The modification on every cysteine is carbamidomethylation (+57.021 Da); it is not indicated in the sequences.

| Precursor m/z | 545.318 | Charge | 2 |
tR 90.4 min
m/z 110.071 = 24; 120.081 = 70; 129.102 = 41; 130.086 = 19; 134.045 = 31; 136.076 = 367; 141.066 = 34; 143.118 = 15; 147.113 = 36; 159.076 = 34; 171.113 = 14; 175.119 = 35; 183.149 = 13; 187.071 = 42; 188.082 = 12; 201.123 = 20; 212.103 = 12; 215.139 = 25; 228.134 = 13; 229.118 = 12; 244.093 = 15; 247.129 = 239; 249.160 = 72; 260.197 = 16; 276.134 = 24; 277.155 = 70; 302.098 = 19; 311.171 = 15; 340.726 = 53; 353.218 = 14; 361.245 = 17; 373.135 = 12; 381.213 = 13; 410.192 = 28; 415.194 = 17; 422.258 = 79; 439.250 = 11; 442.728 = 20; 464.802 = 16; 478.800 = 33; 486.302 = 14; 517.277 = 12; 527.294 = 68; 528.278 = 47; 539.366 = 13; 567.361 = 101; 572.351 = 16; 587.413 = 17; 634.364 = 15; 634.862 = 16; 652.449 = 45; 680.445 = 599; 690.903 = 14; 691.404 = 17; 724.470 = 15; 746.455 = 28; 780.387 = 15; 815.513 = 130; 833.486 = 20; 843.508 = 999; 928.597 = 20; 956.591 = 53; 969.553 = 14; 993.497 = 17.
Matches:
- RPLSLLYLD, probability 0.95
Elemental formula: C51H84N12O14
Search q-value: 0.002
Protein: Inhibin beta E chain (INHBE, P58166)
Protein positions: 321-329
Neutral mass: 1088.621 Da
Residues the ladder does not order: R1-L5
Annotated peaks: {"y1": 134.045, "immonium Y": 136.076, "LS internal": 201.123, "y2-H2O": 229.118, "y2": 247.129, "LY-CO internal": 249.160, "LY internal": 277.155, "b6^2+": 340.726, "y3": 410.192, "b7^2+": 422.258, "b8^2+": 478.800, "a5": 539.366, "b5": 567.361, "a6": 652.449, "b6": 680.445, "a7": 815.513, "b7": 843.508, "a8": 928.597, "b8": 956.591}

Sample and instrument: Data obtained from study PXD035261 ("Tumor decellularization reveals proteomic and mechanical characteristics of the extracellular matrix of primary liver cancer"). This sample is of Homo sapiens origin. Proteins were digested with trypsin. Mass spectrometer Orbitrap Fusion Lumos, fragmentation HCD.